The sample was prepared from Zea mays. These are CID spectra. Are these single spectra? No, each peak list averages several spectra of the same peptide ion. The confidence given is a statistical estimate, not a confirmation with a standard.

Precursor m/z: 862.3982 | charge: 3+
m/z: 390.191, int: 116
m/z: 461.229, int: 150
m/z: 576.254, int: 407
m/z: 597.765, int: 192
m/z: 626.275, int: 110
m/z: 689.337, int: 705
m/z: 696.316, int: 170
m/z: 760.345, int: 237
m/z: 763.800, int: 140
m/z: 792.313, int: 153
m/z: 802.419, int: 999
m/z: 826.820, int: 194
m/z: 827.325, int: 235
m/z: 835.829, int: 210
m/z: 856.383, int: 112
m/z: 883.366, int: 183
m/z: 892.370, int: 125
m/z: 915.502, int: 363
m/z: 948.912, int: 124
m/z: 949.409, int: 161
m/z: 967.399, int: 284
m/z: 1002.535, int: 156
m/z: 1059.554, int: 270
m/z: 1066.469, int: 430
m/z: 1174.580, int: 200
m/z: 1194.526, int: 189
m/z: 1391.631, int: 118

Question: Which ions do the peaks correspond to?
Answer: 390.191 y4, 461.229 y5, 576.254 y6, 689.337 y7, 802.419 y8, 915.502 y9, 1002.535 y10, 1059.554 y11, 1174.580 y12, 1391.631 y14, 696.316 y14^2, 760.345 y15^2, 967.399 b7, 1066.469 b8, 1194.526 b9, 597.765 b9^2, 626.275 b10^2, 763.800 b12^2, 792.313 b13^2, 835.829 b14^2, 892.370 b15^2, 948.912 b16^2, 826.820 b14-18^2, 883.366 b15-18^2, 856.383 precursor-18^3, 827.325 b14-18^2 M+1, 949.409 b16^2 M+1

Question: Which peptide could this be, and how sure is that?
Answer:
* LFFHDC[+57.0215]FVQGC[+57.0215]DGSILLDAGGEK (confidence 99%)

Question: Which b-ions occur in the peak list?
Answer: b7, b8, b9, b10, b12, b13, b14, b15 and b16.

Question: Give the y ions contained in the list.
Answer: y4, y5, y6, y7, y8, y9, y10, y11, y12, y14 and y15.

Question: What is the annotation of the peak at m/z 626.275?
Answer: The peak at m/z 626.275 comes from b10^2, that is, the first 10 residues (LFFHDCFVQG), charge 2+.